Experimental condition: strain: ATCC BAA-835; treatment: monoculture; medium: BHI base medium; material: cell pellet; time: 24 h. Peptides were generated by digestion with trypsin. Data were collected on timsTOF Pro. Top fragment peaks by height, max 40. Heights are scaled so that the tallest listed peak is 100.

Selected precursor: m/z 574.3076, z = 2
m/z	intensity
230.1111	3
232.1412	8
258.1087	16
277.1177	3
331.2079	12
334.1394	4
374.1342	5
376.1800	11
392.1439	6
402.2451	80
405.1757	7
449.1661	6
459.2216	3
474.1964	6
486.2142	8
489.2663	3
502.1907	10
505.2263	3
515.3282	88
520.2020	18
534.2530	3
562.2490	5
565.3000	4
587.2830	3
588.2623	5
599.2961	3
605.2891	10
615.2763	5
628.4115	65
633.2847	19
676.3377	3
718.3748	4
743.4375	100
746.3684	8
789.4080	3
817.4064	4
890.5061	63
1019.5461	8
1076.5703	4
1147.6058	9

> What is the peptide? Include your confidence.
AGEFDLIAVGR (prob. 99%)

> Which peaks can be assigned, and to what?
232.1412: y2 +GR; 331.2079: y3 +V; 402.2451: y4 +A; 515.3282: y5 +I; 628.4115: y6 +L; 743.4375: y7 +D; 890.5061: y8 +F; 1019.5461: y9 +E; 1076.5703: y10 +G; 258.1087: b3 +AGE; 405.1757: b4 +F; 520.2020: b5 +D; 633.2847: b6 +L; 746.3684: b7 +I; 817.4064: b8 +A; 502.1907: b5-H2O; 615.2763: b6-H2O; 230.1111: a3; 605.2891: a6; 718.3748: a7; 789.4080: a8; 565.3000: precursor-H2O++; 1147.6058: precursor; 277.1177: EF internal; 334.1394: GEF internal; 374.1342: EFD-H2O internal; 392.1439: EFD internal; 449.1661: GEFD internal; 489.2663: FDLI internal; 505.2263: EFDL internal

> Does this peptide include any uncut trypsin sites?
Zero.

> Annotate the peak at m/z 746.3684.
The peak at m/z 746.3684 is b7: the first 7 residues (AGEFDLI), charge 1+.

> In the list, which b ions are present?
b3, b4, b5, b6, b7 and b8.

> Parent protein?
NADH:flavin oxidoreductase/NADH oxidase (Amuc_1951, B2UNP8), residues 325 to 335.